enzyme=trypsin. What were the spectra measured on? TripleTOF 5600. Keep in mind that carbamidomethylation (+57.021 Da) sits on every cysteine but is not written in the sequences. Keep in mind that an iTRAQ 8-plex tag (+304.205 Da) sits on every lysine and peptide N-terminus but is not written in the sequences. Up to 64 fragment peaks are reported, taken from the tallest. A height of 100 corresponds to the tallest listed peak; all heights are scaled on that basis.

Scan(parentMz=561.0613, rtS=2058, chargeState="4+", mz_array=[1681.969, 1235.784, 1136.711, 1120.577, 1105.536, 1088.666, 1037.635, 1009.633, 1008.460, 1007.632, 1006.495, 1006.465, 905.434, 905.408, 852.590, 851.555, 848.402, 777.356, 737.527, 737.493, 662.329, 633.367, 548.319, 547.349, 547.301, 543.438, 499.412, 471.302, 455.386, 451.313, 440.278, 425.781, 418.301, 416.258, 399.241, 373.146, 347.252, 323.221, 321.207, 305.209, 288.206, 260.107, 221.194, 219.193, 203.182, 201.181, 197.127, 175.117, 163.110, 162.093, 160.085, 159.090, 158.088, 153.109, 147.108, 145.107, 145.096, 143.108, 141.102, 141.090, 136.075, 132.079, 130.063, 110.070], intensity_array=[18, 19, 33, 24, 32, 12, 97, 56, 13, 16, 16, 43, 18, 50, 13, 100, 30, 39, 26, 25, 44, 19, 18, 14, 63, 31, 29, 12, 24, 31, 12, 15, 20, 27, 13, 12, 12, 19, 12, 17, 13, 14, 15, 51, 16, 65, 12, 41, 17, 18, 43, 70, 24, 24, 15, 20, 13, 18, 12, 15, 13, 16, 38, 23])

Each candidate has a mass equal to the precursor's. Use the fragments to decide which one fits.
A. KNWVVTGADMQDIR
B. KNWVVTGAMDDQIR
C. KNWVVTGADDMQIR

Which one? C, KNWVVTGADDMQIR. Looking at matched b and y ions, we get 13 for A, 13 for B and 15 for C.

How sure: almost certain
Matched peaks: {"Imm-W": 159.09, "y1": 175.12, "MQ internal": 260.11, "y2": 288.21, "y3-NH3": 399.24, "y3": 416.26, "y4": 547.30, "y5": 662.33, "b1": 737.53, "y6": 777.36, "y7": 848.40, "b2": 851.56, "y8": 905.41, "y9": 1006.47, "a3": 1009.63, "b3": 1037.64, "y10": 1105.54, "b4": 1136.71, "b5": 1235.78}